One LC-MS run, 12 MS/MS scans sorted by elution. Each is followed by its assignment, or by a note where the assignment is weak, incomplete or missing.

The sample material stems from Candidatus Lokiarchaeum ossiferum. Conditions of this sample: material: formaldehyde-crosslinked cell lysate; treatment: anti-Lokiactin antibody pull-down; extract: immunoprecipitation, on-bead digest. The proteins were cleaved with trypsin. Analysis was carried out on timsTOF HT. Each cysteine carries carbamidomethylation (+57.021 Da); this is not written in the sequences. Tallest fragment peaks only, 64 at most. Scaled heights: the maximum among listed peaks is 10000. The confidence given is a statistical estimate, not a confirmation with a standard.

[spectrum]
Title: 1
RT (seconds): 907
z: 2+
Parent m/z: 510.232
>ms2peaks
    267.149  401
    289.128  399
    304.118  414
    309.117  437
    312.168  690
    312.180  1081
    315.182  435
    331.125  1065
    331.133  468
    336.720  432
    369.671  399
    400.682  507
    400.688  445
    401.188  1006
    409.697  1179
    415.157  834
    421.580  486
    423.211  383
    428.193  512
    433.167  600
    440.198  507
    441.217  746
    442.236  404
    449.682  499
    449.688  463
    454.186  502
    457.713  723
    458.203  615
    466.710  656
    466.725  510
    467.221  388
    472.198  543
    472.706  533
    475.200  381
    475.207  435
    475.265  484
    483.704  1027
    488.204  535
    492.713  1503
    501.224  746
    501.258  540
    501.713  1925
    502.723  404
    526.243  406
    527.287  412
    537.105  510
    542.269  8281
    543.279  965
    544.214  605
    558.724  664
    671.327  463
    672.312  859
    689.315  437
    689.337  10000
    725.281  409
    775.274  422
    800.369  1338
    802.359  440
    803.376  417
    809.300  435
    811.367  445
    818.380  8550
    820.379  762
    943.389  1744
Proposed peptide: SNEFTEHR
Posterior probability: 99%
Molecular formula: C42H62N14O16; Calculated monoisotopic mass: 1018.4468 Da; Intensity explained: 59%; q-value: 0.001; Protein: UvrABC system protein A (NEF87_001183, A0ABY6HNL4); Order not shown by the fragments: H7-R8
Ions assigned:
689.337,y5
818.380,y6
542.269,y4
501.713,parent-NH3(2+)
800.369,y6-H2O
409.697,y6(2+)
312.180,y2
331.125,b3
672.312,y5-NH3
441.217,y3
501.224,parent-H2O(2+)
457.713,y7-H2O(2+)
466.710,y7(2+)
458.203,y7-NH3(2+)
671.327,y5-H2O
400.688,y6-H2O(2+)
423.211,y3-H2O

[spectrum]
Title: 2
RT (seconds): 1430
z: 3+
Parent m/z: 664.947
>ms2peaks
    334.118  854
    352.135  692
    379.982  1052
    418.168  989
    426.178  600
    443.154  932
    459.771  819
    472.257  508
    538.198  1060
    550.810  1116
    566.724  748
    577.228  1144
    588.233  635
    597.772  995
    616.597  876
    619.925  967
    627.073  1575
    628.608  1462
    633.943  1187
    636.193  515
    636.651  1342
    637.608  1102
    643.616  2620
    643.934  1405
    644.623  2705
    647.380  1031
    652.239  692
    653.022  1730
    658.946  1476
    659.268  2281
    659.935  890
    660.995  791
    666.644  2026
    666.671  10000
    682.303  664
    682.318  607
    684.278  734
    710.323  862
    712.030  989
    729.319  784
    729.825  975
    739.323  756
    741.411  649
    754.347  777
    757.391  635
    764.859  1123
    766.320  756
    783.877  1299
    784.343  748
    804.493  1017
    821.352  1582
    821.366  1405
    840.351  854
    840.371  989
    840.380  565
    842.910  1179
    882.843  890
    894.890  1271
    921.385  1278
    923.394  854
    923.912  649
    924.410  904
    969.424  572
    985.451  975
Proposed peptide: M(+15.99)GFNADERSESATSESMK
Posterior probability: 90%
Molecular formula: C78H125N23O34S2; Calculated monoisotopic mass: 1991.8201 Da; Intensity explained: 21%; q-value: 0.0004; Protein: DUF11 domain-containing protein (NEF87_004105, A0ABY6HWE5); Order not shown by the fragments: N4-D6, E7-S9, S11-A12, T13-K18
Ions assigned:
643.616,parent-CH4SO(3+)
659.268,parent-NH3(3+)
821.352,y15(2+)
658.946,parent-H2O(3+)
894.890,y16(2+)
577.228,b10(2+)
597.772,y11-H2O(2+)
334.118,b3-H2O
923.394,y17(2+)
352.135,b3
652.239,b6
682.303,y6
969.424,y9
840.380,y8

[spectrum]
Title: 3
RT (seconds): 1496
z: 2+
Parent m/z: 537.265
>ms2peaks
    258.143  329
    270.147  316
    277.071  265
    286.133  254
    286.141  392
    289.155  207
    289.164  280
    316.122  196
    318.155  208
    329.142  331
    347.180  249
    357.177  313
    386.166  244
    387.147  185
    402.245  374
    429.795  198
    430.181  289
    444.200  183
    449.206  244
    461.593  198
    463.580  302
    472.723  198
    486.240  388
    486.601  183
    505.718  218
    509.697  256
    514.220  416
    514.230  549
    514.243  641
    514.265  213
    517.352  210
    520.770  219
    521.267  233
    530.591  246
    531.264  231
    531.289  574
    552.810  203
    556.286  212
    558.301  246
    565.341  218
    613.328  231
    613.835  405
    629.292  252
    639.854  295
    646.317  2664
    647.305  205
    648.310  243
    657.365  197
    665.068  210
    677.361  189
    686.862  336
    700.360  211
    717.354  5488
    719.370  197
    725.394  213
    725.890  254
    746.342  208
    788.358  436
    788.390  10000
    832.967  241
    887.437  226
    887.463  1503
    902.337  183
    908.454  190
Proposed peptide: DAVAADELNR
Posterior probability: 99%
Molecular formula: C43H72N14O18; Calculated monoisotopic mass: 1072.5149 Da; Intensity explained: 63%; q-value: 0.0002; Protein: Chaperone protein DnaK (dnaK, A0ABY6HR90); Order not shown by the fragments: D1-A2, N9-R10
Ions assigned:
788.390,y7
717.354,y6
646.317,y5
887.463,y8
531.289,y4
286.141,b3
402.245,y3
258.143,a3
357.177,b4
289.164,y2
629.292,y5-NH3
514.265,y4-NH3

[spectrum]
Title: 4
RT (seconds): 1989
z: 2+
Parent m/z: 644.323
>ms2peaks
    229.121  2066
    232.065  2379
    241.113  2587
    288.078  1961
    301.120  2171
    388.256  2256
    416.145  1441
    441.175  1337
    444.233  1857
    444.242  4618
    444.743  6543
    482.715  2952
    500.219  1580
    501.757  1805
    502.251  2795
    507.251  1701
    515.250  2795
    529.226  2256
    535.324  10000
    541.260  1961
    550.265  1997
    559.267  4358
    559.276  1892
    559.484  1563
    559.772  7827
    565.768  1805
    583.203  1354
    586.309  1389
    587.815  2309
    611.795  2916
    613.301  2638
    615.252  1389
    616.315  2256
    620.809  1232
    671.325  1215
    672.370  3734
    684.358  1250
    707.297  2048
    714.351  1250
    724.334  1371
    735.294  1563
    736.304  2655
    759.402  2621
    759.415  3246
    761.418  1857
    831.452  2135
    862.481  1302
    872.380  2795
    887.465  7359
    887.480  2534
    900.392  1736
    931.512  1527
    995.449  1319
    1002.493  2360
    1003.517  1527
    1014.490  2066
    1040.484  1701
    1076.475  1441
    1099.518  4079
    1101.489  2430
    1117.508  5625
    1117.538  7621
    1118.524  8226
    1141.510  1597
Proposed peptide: GIDDGASHFLQK
Posterior probability: 99%
Molecular formula: C56H86N16O19; Calculated monoisotopic mass: 1286.6255 Da; Intensity explained: 33%; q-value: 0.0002; Protein: Thermosome subunit alpha (NEF87_004053, A0ABY6HW68); Order not shown by the fragments: G1-I2, G5-A6, L10-Q11
Ions assigned:
535.324,y4
1117.538,y10
444.242,y8(2+)
559.267,y10(2+)
1099.518,y10-H2O
672.370,y5
759.415,y6
887.480,y8
1002.493,y9
388.256,y3
529.226,b6
550.265,y10-H2O(2+)
501.757,y9(2+)
900.392,b9
1141.510,b11
735.294,b8-H2O
995.449,b10-H2O

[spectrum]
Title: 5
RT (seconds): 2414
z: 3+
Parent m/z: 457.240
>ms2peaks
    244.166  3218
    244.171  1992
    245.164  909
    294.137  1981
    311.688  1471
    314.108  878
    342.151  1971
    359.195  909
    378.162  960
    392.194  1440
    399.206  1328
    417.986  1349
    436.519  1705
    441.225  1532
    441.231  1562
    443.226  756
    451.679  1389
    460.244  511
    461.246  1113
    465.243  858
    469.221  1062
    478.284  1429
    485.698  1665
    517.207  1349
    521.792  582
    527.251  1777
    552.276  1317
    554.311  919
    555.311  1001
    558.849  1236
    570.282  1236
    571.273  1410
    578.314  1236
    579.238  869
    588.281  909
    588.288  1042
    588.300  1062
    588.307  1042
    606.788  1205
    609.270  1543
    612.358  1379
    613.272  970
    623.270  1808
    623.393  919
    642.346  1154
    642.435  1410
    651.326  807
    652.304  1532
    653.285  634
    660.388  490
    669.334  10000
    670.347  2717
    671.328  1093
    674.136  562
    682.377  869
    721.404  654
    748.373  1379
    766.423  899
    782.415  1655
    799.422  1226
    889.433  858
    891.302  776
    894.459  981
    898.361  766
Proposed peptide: GFHVLDIQTDPK
Posterior probability: 99%
Molecular formula: C62H96N16O19; Calculated monoisotopic mass: 1368.7038 Da; Intensity explained: 30%; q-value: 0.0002; Protein: 3D-(3,5/4)-trihydroxycyclohexane-1,2-dione hydrolase (NEF87_000446, A0ABY6HNN1); Order not shown by the fragments: G1-H3, P11-K12
Ions assigned:
669.334,b6
244.166,y2
342.151,b3
782.415,b7
441.225,b4
571.273,y5-NH3
570.282,y5-H2O
588.300,y5
554.311,b5
359.195,y3
465.243,y8(2+)
651.326,b6-H2O
460.244,y4

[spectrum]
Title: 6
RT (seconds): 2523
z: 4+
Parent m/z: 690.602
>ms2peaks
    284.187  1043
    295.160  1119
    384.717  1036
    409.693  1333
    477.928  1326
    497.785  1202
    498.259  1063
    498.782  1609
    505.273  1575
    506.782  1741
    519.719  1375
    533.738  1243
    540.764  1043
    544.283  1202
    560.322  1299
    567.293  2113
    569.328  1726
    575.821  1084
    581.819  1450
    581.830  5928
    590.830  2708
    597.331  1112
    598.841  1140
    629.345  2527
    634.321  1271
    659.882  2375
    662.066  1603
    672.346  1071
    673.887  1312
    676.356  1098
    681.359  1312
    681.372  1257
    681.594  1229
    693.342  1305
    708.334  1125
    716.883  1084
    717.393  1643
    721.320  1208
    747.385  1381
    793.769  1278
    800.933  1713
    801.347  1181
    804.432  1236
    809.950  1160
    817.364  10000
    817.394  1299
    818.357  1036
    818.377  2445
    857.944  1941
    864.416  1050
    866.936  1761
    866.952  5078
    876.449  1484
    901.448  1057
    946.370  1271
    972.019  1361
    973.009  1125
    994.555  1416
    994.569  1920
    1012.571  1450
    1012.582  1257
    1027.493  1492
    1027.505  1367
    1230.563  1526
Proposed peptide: KFDPYTGKPVNIAVSDPLPNNSEEK
Posterior probability: 60%
Other possibilities: none of these [40%]
Ions assigned:
817.364,y7
866.952,b16(2+)
567.293,b10(2+)
857.944,b16-H2O(2+)
800.933,b15-NH3(2+)
1027.505,y9
972.019,b18(2+)
477.928,b13(3+)
672.346,b12-NH3(2+)

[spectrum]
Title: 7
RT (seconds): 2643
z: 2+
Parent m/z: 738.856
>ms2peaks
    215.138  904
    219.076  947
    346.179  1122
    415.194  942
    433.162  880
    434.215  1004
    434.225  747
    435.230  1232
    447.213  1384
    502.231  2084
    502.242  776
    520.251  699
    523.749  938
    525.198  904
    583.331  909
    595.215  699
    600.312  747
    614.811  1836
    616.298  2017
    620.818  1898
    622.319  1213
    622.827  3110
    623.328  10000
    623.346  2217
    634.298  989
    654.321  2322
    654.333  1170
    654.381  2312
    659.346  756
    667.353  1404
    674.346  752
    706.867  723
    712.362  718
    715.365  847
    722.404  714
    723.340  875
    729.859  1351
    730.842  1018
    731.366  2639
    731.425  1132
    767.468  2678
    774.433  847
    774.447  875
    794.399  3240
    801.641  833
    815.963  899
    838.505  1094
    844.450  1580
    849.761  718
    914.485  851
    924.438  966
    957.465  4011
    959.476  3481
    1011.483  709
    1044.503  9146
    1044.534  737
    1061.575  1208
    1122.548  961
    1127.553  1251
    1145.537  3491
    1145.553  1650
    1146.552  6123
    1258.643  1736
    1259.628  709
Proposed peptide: SMLTSYQEFTAAK
Posterior probability: 90%
Molecular formula: C65H101N15O22S; Calculated monoisotopic mass: 1475.6966 Da; Intensity explained: 28%; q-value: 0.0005; Protein: BAR domain-containing protein (NEF87_003839, A0ABY6HYC5); Order not shown by the fragments: S1-M2, Q7-K13
Ions assigned:
1044.503,y9
957.465,y8
794.399,y7
502.231,b5-H2O
620.818,y11-H2O(2+)
1258.643,y11
1145.553,y10
729.859,parent-H2O(2+)
1127.553,y10-H2O
346.179,MLT internal
219.076,b2
415.194,b4-H2O
520.251,b5

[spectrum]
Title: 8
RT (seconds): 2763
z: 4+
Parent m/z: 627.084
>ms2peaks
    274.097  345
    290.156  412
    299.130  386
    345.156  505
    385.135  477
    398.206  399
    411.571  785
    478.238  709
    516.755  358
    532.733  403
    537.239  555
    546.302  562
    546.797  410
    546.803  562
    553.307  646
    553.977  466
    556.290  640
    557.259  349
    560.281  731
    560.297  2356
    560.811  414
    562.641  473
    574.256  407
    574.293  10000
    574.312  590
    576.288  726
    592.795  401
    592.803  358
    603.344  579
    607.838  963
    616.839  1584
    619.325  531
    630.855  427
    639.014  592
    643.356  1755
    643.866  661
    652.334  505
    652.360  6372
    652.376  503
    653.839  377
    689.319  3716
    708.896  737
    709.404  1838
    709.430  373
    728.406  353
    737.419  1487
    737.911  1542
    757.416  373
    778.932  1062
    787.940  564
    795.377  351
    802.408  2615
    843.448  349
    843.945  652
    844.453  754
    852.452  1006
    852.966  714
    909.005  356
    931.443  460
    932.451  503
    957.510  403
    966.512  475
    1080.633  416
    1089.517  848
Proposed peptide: HSLETARPGGLIAIGTELDPSNTR
Posterior probability: 90%
Molecular formula: C106H177N33O37; Calculated monoisotopic mass: 2504.2983 Da; Intensity explained: 68%; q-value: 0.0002; Protein: protein-synthesizing GTPase (NEF87_003956, A0ABY6HYL8); Order not shown by the fragments: H1-R7, P8-G9, G10-L11, P20-R24
Ions assigned:
574.293,y5
652.360,b13(2+)
689.319,y6
802.408,y7
560.297,b11(2+)
643.356,b13-H2O(2+)
616.839,b12(2+)
737.419,b15(2+)
778.932,y15(2+)
852.452,b17(2+)
607.838,b12-H2O(2+)
1089.517,y10
411.571,b12(3+)
844.453,b17-NH3(2+) 13C
708.896,b14(2+)
843.945,b17-NH3(2+)
556.290,y5-H2O
787.940,b16(2+)
932.451,b9-NH3
966.512,b19(2+)
931.443,y8
957.510,b19-H2O(2+)
398.206,b7(2+)
516.755,y9(2+)
592.803,y11-H2O(2+)
909.005,b18(2+)
728.406,b15-H2O(2+)
557.259,y5-NH3
843.448,b17-H2O(2+)

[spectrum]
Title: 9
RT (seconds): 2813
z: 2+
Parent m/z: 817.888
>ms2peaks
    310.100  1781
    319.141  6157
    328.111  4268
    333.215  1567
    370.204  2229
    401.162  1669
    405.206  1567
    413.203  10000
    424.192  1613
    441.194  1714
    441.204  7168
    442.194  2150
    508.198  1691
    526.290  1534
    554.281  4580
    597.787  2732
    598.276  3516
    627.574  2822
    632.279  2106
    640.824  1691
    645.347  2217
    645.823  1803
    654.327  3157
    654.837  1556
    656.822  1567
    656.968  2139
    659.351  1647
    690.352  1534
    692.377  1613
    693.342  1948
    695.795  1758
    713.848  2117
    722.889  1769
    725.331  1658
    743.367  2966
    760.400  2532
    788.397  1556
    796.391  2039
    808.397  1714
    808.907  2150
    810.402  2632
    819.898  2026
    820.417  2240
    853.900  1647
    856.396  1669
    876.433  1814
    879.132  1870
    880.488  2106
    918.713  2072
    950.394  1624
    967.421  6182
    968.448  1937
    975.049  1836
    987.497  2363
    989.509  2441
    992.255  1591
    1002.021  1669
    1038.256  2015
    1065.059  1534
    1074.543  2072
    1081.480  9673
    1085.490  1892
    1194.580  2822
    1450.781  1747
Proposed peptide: (-17.03)-QSEILNNEADDLYK
Posterior probability: 90%
Molecular formula: C70H107N17O28; Calculated monoisotopic mass: 1633.7471 Da; Intensity explained: 32%; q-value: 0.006; Protein: Tetratricopeptide repeat protein (NEF87_002794, A0ABY6HSM3); Order not shown by the fragments: Q1-E3, N7-K14
Ions assigned:
413.203,a4
1081.480,y9
967.421,y8
554.281,b5
328.111,b3
654.327,y11(2+)
1194.580,y10
597.787,y10(2+)
645.823,y11-NH3(2+)
310.100,b3-H2O
441.194,b4
950.394,y8-NH3
526.290,a5

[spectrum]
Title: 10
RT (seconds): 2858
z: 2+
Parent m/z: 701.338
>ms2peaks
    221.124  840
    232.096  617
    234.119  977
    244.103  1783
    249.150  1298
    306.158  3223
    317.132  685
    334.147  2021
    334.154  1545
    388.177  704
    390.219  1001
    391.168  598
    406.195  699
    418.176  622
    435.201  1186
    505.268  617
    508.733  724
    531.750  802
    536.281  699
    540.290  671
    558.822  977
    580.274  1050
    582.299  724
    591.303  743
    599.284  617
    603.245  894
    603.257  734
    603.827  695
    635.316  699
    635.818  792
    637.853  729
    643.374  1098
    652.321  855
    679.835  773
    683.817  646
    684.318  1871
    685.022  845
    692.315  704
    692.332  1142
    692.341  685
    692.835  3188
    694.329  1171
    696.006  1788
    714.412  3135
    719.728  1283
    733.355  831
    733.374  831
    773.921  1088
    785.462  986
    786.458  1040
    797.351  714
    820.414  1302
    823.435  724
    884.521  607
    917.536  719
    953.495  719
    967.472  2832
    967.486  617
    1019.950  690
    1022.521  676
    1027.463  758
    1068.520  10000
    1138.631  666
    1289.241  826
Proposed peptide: WFTFSTEQVEK
Posterior probability: 99%
Molecular formula: C66H92N14O20; Calculated monoisotopic mass: 1400.6612 Da; Intensity explained: 35%; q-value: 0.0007; Protein: Potassium-transporting ATPase ATP-binding subunit (NEF87_001576, A0ABY6HPD0); Order not shown by the fragments: W1-F2, T6-Q8, V9-K11
Ions assigned:
1068.520,y9
306.158,a2
692.835,parent-NH3(2+)
967.472,y8
334.154,b2
820.414,y7
435.201,b3
692.332,parent-H2O(2+)
733.374,y6
1027.463,b8
599.284,y10-H2O(2+)

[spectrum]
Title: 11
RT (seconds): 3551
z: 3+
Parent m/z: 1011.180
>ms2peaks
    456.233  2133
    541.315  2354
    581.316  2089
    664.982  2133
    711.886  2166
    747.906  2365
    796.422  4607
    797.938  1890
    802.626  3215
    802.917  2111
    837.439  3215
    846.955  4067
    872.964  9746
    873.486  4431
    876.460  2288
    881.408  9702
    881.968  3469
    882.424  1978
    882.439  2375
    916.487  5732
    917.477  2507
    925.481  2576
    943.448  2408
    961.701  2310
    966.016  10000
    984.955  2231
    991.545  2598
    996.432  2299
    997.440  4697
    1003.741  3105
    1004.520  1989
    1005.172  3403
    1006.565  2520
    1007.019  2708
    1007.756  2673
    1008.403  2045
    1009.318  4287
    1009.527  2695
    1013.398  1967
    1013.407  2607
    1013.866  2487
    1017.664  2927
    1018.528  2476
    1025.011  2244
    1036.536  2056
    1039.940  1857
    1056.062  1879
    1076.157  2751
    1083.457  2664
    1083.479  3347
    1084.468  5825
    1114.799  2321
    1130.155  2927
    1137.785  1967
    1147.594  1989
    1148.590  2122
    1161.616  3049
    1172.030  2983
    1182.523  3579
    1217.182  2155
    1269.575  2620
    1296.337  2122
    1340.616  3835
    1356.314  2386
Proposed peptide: NLPMIVAAHNVPYVATASVSDPMDLYDK
Posterior probability: 90%
Molecular formula: C135H211N33O42S2; Calculated monoisotopic mass: 3030.4831 Da; Intensity explained: 35%; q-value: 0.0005; Protein: Pyruvate synthase subunit PorB (NEF87_002422, A0ABY6HTD5); Order not shown by the fragments: N1-M4, I5-T16, P22-K28
Ions assigned:
966.016,b19-H2O(2+)
872.964,b17-H2O(2+)
881.408,y7
916.487,b18-H2O(2+)
1340.616,y12
1182.523,y10
881.968,b17(2+)
1005.172,parent-H2O(3+)
837.439,b16-H2O(2+)
1009.527,b20-H2O(2+)
1083.457,y9
1269.575,y11
925.481,b18(2+)
1018.528,b20(2+)
996.432,y8
456.233,b4

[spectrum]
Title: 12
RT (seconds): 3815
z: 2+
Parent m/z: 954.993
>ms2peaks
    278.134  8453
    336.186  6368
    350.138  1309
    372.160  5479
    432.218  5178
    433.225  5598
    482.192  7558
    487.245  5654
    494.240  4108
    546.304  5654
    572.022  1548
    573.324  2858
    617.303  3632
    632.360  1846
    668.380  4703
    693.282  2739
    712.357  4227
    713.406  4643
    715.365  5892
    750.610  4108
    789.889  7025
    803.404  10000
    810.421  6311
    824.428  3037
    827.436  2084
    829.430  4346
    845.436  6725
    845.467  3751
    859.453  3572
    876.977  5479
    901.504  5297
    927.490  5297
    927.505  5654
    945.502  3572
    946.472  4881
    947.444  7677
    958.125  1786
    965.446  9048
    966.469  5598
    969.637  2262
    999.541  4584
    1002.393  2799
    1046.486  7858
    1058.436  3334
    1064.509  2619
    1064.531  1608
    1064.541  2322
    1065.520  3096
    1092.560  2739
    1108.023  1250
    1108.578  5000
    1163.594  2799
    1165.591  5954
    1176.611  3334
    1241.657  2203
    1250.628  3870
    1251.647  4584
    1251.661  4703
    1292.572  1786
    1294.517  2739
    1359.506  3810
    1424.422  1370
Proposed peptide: GNFILNSVVYSLDPENK
Posterior probability: 90%
Molecular formula: C86H133N21O28; Calculated monoisotopic mass: 1907.9629 Da; Intensity explained: 24%; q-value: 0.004; Protein: Uncharacterized protein (NEF87_001361, A0ABY6HR88); Order not shown by the fragments: G1-I4, L5-N6, Y10-S11, L12-D13, P14-K17
Ions assigned:
965.446,y8
947.444,y8-H2O
715.365,y6
487.245,y4
927.490,b9-NH3
432.218,b4
946.472,parent-NH3(2+)
1250.628,y11
845.467,b8
617.303,y11-NH3(2+)
1176.611,b11-H2O
1163.594,y10
827.436,b8-H2O
1064.531,y9